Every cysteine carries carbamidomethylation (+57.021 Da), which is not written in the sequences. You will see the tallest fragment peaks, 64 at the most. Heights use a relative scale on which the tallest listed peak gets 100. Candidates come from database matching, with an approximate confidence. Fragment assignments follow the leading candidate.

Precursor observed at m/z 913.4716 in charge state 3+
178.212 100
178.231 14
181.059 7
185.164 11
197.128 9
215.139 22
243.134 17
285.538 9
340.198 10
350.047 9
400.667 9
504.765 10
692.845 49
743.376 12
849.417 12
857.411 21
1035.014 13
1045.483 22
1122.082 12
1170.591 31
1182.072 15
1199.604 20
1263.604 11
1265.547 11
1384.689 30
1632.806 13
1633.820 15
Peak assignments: 215.139: a2, 243.134: b2, 340.198: int(PK(gg)), 692.845: y11++, 743.376: y12++, 857.411: y7, 1045.483: y9, 1122.082: y19++, 1170.591: y20++, 1384.689: y11, 1632.806: y13, 1633.820: y13 isotope
Match: ELVGPPLAETVFTPK(gg)TSPENVQDR (good)
Elemental formula: C120H192N32O41 | Monoisotopic mass: 2737.3923 Da | Matched intensity: 49% | Bond coverage: 8 of 23 | From protein: E3 SUMO-protein ligase RanBP2 (RANBP2, P49792) | Residues: 1384-1407 | Organism: Homo sapiens | Measured neutral mass: 2737.393 Da

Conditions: Sample: Homo sapiens. Sample conditions: strain: HEK293T; material: cells; genotype: mysterin RING finger mutant (H4014N) overexpression; extract: K-ε-GG ubiquitin remnant peptide enrichment. Peptides were generated by digestion with trypsin. The fragmentation method was HCD, and the measurements were made on Orbitrap Fusion Lumos.